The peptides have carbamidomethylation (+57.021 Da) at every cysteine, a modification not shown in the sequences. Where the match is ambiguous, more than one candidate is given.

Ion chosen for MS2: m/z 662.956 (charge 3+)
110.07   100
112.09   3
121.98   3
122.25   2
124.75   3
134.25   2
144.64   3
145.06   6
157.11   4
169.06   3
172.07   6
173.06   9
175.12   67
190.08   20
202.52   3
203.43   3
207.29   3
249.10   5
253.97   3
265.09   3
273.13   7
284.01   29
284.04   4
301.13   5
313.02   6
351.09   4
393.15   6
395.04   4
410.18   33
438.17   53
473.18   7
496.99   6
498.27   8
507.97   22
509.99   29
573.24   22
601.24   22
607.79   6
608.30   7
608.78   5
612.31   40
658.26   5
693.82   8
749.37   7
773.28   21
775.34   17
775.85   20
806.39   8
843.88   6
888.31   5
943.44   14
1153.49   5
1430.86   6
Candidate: DGQHYGDDRHGHGGPPER (confidence 99%)
Modified residues: none
Chemical formula: C81H115N31O29
Explained intensity: 69%
Bonds covered: 13 of 17
Source protein: Scaffold attachment factor B2 (SAFB2, Q14151)
Neutral mass: 1985.846 Da
Order not shown by the fragments: D1-G2, P15-E17
Matched peaks:
110.07 → Imm-H
175.12 → y1
438.17 → b4
612.31 → y6
410.18 → a4
573.24 → a5
601.24 → b5
773.28 → b7
775.34 → y14 2+
943.44 → y9
173.06 → b2
806.39 → y8
693.82 → y13 2+
498.27 → y4
749.37 → y7
473.18 → internal HYGD
608.30 → y11 2+ iso1
607.79 → y11 2+
843.88 → y15 2+
145.06 → a2
888.31 → b8
658.26 → b6
301.13 → b5 2+
157.11 → y1-H2O
112.09 → Imm-R-NH3

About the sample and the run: This sample is of Homo sapiens origin. Conditions of this sample: strain: HEK293T; material: cells; method: Q Exactive, data-dependent MS/MS. Digestion enzyme: trypsin. Fragmentation used: HCD.